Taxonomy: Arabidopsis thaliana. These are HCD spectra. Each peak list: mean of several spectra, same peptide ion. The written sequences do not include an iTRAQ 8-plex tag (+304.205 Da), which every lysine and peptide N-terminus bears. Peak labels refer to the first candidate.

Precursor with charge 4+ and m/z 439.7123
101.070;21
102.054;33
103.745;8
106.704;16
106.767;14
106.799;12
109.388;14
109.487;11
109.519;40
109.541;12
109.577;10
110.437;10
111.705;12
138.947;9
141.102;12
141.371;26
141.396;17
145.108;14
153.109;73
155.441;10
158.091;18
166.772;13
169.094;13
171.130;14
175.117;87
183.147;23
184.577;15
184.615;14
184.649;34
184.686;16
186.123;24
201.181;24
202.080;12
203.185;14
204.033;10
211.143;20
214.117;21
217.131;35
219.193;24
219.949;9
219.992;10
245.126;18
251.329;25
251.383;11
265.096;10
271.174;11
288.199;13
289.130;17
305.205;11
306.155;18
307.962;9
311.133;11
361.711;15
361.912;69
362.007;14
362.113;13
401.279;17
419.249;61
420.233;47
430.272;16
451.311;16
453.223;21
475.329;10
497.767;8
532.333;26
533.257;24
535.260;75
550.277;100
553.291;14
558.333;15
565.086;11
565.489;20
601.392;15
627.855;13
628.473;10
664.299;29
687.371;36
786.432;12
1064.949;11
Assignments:
- y1, 175.117
- y2, 306.155
- y3, 453.223
- y4, 550.277
- b1, 420.233
- b2, 535.260
- b3, 664.299
- y1-17, 158.091
- y2-17, 289.130
- y4-17, 533.257
- imm Q, 101.070
- imm E, 102.054
- intact tag, 305.205
ID: DDENVNSQPFMR [99%]
Modified residues: only the fixed ones
Explained intensity: 30%
Bonds covered: 7 of 11
Stretches of unproven order: N4-Q8